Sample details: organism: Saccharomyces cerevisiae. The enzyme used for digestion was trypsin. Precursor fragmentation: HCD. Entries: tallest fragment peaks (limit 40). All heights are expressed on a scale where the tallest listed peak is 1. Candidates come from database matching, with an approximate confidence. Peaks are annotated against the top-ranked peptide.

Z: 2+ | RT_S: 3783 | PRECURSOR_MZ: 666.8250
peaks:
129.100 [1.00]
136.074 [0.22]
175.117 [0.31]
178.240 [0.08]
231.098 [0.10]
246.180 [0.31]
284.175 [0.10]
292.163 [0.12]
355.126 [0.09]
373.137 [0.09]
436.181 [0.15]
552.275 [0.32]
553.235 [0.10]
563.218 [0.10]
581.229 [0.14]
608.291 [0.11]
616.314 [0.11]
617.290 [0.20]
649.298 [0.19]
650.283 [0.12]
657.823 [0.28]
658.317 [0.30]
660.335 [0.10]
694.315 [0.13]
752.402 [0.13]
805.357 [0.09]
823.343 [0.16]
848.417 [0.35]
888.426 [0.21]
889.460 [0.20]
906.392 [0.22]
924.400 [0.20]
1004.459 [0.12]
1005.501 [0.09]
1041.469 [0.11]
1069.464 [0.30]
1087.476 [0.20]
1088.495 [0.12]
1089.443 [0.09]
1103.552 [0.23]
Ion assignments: y2+ = 246.180 | y7+ = 889.460 | b3+ = 373.137 | b5+ = 581.229 | b6+ = 694.315 | b7+ = 823.343 | b8+ = 924.400 | b9+ = 1087.476 | b10++ = 608.291 | b3-H2O+ = 355.126 | b5-H2O+ = 563.218 | b7-H2O+ = 805.357 | b8-H2O+ = 906.392 | b9-H2O+ = 1069.464 | a2+ = 231.098 | a5+ = 553.235 | precursor-H2O++ = 657.823 | precursor-NH3++ = 658.317 | int YK = 292.163 | Y immonium = 136.074
Ranking:
* EENAHLETYKV 99%
Monoisotopic mass: 1331.6357 Da | Error: -0.2 ppm | Matched intensity: 46% | Bond coverage: 8 of 10 | Observed mass: 1331.635 Da